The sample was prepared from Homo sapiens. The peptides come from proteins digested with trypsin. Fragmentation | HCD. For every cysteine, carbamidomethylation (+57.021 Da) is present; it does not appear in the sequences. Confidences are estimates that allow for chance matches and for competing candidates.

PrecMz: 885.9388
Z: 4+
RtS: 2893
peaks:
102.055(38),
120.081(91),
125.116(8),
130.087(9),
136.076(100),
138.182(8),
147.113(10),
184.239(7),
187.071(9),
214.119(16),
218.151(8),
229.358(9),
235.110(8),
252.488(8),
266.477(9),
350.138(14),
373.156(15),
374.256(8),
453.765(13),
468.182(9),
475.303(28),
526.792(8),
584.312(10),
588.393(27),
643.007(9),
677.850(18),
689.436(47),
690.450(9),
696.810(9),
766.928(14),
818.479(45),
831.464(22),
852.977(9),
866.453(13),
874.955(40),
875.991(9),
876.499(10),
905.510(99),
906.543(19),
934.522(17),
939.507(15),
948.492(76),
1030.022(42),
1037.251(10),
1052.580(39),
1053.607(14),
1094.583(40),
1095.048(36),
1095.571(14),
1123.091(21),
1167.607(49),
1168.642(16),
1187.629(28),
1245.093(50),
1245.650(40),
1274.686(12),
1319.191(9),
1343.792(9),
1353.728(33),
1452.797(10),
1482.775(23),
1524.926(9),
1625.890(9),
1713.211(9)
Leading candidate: [+42.0106]-RALSSQHQARIEIESFYEGEDFSETLTRAK, highly likely, 90%
Modified residues: acetylation on the N-terminus
Molecular formula: C153H238N44O53
Monoisotopic mass: 3539.7281 Da
Explained intensity: 61%
Backbone bonds with an ion: 14 of 29
Observed mass: 3539.726 Da
Marked peaks: 102.055 imm(E), 120.081 imm(F), 130.087 y1-17, 136.076 imm(Y), 147.113 y1, 187.071 internal-EG, 218.151 y2, 235.110 internal-SF, 350.138 internal-YEG, 374.256 y3, 475.303 y4, 526.792 y9^2, 584.312 y10^2, 588.393 y5, 689.436 y6, 766.928 b13^2, 818.479 y7, 866.453 b15-17^2, 874.955 b15^2, 905.510 y8, 939.507 b16-18^2, 948.492 b16^2, 1030.022 b17^2, 1052.580 y9, 1167.607 y10, 1245.093 b21^2